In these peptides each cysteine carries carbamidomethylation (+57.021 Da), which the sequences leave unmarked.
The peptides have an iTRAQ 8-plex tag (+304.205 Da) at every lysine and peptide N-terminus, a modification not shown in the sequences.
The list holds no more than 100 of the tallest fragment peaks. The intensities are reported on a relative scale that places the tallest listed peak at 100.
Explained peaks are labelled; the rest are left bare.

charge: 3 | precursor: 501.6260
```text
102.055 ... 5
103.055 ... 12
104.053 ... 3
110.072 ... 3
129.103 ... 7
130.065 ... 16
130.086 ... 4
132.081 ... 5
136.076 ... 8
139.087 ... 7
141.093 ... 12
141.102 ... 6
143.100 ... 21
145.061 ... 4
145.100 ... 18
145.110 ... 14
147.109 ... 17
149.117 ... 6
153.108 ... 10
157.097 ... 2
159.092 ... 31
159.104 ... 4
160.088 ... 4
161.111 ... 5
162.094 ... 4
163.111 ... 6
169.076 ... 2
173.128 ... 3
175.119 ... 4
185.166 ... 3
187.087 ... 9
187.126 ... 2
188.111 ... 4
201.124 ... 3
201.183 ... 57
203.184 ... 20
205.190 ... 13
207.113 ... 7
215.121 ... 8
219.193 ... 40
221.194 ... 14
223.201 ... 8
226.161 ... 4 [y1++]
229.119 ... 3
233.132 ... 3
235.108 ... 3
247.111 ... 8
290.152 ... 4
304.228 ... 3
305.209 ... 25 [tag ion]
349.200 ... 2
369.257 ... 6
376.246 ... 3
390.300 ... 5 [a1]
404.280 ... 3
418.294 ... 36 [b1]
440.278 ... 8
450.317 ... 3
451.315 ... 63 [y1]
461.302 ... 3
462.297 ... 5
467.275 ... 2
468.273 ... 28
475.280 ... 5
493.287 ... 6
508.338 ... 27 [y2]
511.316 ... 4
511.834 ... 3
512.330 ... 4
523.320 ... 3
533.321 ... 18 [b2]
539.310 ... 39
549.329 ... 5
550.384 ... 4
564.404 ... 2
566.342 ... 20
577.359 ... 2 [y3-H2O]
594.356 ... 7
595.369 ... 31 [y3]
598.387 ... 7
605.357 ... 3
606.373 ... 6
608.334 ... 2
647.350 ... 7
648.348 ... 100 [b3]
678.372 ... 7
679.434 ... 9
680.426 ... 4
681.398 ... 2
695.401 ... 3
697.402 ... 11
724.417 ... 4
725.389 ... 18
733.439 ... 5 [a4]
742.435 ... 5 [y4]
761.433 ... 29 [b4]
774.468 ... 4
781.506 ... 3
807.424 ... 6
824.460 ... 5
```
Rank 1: IDDLFSGK
Est. probability: 99%
Molecular formula: C54[13C]14H111N15[15N]2O20
Calculated mass: 1501.8602 Da
Precursor mass error: -2.7 ppm
Bond coverage: 7 of 7
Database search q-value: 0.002
From protein: CD81 antigen (CD81, P60033)
Order not fixed by the main ion series: none

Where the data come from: The material is from Homo sapiens. The sample: material: uterosacral ligament connective tissue. The proteins had been digested by trypsin. Spectra from Q Exactive.